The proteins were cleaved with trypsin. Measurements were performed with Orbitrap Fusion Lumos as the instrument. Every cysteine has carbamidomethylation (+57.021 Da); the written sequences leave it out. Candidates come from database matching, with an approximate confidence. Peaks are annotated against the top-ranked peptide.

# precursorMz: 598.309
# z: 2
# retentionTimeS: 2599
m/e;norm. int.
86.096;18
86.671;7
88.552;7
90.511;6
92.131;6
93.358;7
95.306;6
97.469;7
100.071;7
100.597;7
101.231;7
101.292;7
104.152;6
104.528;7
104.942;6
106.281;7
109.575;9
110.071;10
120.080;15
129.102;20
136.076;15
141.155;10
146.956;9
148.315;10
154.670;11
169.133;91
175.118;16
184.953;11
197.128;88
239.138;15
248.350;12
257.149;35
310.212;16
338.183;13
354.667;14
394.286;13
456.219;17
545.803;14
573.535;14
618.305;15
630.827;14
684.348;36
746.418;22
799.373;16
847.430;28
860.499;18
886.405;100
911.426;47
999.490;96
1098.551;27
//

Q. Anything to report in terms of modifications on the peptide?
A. No, there is none to report.

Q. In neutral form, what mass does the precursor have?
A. The value is 1194.603 Da, the product of (m/z − 1.00728) and 2.

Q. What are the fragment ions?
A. y1 175.118 | y5 684.348 | y6 799.373 | y7 886.405 | y8 999.490 | y9 1098.551 | b2 197.128 | b3 310.212 | a2 169.133 | imm. L/I 86.096 | imm. F 120.080

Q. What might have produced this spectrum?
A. PVISDFFSQR
Chance of being right: 99%

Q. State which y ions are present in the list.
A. y1, y5, y6, y7, y8 and y9.